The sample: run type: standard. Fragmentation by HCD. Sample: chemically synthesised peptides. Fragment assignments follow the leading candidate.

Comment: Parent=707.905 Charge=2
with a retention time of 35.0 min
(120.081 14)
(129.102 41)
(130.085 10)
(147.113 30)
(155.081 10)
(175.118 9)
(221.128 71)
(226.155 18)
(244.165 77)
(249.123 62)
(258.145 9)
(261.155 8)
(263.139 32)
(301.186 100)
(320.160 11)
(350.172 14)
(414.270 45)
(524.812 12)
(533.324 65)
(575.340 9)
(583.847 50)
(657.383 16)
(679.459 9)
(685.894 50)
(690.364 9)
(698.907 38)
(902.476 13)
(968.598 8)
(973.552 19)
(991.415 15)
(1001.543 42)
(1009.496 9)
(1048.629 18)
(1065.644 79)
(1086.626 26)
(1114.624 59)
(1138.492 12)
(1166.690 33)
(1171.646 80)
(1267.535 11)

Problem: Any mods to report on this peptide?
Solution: No modifications to list.

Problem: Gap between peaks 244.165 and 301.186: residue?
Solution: It works out to 57.021, which fits glycine (G) (residue mass 57.021).

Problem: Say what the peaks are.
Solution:
Imm-F: 120.08
y1-H2O: 129.10
y1-NH3: 130.09
y1: 147.11
internal PG: 155.08
a2: 221.13
y2-H2O: 226.16
y2: 244.17
b2: 249.12
y3: 301.19
b3: 350.17
y4: 414.27
y10-NH3^2: 524.81
y10^2: 533.32
y11-NH3^2: 575.34
y11^2: 583.85
y12^2: 657.38
precursor-H2O^2: 698.91
b8: 902.48
a9: 973.55
b9: 1001.54
y10: 1065.64
a10: 1086.63
b10: 1114.62
y11: 1166.69
b11: 1171.65

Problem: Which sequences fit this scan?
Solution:
#1 TFTPGRELVLGPK (99%)